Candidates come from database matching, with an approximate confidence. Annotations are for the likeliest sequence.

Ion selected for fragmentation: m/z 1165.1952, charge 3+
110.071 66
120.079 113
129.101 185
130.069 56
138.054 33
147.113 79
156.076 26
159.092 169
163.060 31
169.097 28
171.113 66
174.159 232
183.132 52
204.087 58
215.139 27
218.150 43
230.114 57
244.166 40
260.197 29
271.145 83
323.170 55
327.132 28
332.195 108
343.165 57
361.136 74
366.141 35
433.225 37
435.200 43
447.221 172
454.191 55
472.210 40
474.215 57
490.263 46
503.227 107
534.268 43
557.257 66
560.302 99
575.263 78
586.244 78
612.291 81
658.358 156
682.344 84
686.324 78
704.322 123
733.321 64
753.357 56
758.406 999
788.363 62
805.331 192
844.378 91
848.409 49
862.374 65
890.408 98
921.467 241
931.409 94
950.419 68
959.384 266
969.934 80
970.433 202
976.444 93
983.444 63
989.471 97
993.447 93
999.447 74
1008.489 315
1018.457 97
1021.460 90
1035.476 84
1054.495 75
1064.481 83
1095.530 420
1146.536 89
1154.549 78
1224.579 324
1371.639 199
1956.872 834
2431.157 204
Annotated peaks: y1 +K at 147.11; y2 +A at 218.15; y3 +N at 332.20; y4 +D at 447.22; y5 +L at 560.30; y7 +PT at 758.41; y8 +Y at 921.47; y9 +S at 1008.49; y10 +S at 1095.53; y11 +E at 1224.58; y12 +F at 1371.64; y12(2+) at 686.32; y18 at 1956.87; b4 at 361.14; b5 +I at 474.22; b6 +T at 575.26; y1-H2O at 129.10; y18-H2O(2+) at 969.93; y18-NH3(2+) at 970.43; b6-H2O at 557.26; b7-H2O at 704.32; b8-H2O at 890.41; b9-H2O at 989.47; internal IT at 215.14; internal FWV at 433.23; internal TFW at 435.20; internal TFWV at 534.27; internal PTDGTN at 586.24; imm. F at 120.08; imm. W at 159.09
Ranking:
#1 GSTDITFWVGETGWPTDGTNFESSYPTLDNAK	high
Formula: C156H221N37O55
Cleavages seen: 15 of 31
Order taken from the database: G1-D4, F7-W14, P15-N20, P26-T27

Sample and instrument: Peptides were generated by digestion with trypsin.